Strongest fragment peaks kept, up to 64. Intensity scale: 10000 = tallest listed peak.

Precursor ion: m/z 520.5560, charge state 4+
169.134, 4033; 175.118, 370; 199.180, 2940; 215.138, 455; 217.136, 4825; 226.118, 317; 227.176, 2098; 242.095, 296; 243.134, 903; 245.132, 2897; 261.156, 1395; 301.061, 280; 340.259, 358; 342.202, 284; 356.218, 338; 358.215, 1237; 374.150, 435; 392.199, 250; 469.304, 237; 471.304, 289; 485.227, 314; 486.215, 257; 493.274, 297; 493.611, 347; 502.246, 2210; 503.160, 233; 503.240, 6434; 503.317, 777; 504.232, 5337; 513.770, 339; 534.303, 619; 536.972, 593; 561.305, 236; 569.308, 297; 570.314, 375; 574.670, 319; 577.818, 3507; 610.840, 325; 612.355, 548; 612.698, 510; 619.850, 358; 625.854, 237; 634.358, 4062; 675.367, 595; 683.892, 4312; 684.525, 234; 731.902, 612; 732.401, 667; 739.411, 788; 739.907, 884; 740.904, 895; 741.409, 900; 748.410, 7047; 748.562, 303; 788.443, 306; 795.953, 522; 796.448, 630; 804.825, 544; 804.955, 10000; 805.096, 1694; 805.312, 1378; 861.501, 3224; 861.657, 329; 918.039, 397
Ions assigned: 534.30 [y9^2] | 577.82 [y10^2] | 634.36 [y11^2] | 683.89 [y12^2] | 748.41 [y13^2] | 804.96 [y14^2] | 536.97 [y14^3] | 861.50 [y15^2] | 574.67 [y15^3] | 918.04 [y16^2] | 245.13 [b2] | 358.22 [b3] | 471.30 [b4] | 569.31 [y10-NH3^2] | 739.41 [y13-H2O^2] | 739.91 [y13-NH3^2] | 795.95 [y14-H2O^2] | 796.45 [y14-NH3^2] | 217.14 [a2] | 199.18 [internal LL-CO] | 215.14 [internal LE-CO] | 227.18 [internal LL] | 243.13 [internal LE] | 340.26 [internal LLL] | 342.20 [internal LEV] | 356.22 [internal LLE] | 469.30 [internal LLLE]
Putative peptide: LMLLLEVISGERLPRPDK
Match confidence: 0.55
Not ruled out: LMLLLEVISGERLPKPDR - 0.35
Neutral mass: 2078.195 Da

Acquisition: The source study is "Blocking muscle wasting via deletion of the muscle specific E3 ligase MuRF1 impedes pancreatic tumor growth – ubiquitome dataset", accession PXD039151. The sample was taken from Mus musculus. Digestion protease: trypsin. Instrument and fragmentation method: Orbitrap Fusion Lumos, HCD.